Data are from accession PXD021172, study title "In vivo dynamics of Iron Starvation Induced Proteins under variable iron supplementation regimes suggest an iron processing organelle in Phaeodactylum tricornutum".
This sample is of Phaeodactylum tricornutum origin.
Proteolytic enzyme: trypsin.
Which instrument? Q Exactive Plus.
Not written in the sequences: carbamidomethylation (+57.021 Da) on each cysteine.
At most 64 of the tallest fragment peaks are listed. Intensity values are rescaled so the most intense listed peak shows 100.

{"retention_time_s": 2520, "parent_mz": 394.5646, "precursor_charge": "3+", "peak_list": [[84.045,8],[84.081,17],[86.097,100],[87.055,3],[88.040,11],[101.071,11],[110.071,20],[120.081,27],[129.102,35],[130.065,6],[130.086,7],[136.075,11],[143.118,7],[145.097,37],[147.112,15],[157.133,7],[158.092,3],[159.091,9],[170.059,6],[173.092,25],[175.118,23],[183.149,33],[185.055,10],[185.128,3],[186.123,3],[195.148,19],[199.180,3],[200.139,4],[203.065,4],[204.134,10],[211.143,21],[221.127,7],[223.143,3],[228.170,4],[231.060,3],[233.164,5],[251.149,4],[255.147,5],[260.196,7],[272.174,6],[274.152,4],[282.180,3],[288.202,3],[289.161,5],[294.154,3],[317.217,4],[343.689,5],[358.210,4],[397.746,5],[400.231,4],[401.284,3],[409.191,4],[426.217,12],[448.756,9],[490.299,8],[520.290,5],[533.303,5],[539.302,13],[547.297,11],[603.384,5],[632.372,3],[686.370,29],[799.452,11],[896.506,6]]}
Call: TALPLFLHNR [high, 99%]
Modified residues: none
Elemental formula: C55H88N16O13
Theoretical neutral mass: 1180.6717 Da
Mass error: +0.2 ppm
Explained intensity: 58%
Order not fixed by the main ion series: T1-A2
Assignments: 86.10 [L/I immonium], 87.06 [N immonium], 110.07 [H immonium], 120.08 [F immonium], 145.10 [a2], 157.13 [internal AL-28], 158.09 [y1-17], 173.09 [b2], 175.12 [y1], 183.15 [internal LP-28], 185.13 [internal AL], 211.14 [internal LP], 251.15 [internal LH], 282.18 [internal ALP], 289.16 [y2], 343.69 [y5^2], 358.21 [internal PLF], 400.23 [y6^2], 409.19 [y3-17], 426.22 [y3], 448.76 [y7^2], 539.30 [y4], 686.37 [y5], 799.45 [y6], 896.51 [y7]